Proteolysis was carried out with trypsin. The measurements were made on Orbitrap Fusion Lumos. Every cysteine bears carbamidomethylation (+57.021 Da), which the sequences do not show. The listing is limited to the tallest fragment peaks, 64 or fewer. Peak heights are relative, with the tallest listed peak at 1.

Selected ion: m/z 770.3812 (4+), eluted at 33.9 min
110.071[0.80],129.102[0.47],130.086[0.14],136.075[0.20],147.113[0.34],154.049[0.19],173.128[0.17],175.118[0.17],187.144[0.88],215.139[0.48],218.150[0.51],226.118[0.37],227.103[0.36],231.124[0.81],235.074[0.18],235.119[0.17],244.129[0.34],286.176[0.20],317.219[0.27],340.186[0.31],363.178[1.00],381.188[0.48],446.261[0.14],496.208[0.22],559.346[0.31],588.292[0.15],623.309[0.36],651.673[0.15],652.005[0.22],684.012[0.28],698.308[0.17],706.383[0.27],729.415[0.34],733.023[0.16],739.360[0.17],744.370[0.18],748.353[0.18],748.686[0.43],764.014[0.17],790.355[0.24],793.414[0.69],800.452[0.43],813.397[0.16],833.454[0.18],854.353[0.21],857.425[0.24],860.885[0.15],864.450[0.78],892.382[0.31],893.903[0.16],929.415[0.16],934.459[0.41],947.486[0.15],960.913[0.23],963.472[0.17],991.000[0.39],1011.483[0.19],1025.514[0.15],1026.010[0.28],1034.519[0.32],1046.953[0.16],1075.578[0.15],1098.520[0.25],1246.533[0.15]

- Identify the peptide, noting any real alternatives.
  * DKHPEIIIEYHGHSGPGLSM(ox)ASM(ox)LEVAK (very strong, 99%)

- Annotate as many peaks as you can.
  110.071 imm(H); 129.102 y1-H2O; 130.086 y1-NH3; 136.075 imm(Y); 147.113 y1; 218.150 y2; 226.118 b2-H2O; 227.103 b2-NH3; 235.074 int(SM(ox)); 235.119 int(HP); 244.129 b2; 317.219 y3; 340.186 int(PEI); 363.178 b3-H2O; 381.188 b3; 446.261 y4; 559.346 y5; 623.309 b17+++; 706.383 y6; 729.415 y7-CH4SO; 793.414 y7; 800.452 y8-CH4SO; 833.454 b7; 857.425 b15++; 864.450 y8; 934.459 b17++; 947.486 y9-CH4SO; 991.000 b18++; 1011.483 y9; 1025.514 b19-H2O++; 1026.010 b19-NH3++; 1034.519 b19++; 1075.578 b9; 1098.520 y10

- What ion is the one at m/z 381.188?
  The signal at m/z 381.188 corresponds to b3, namely the first 3 residues (DKH), charge 1+.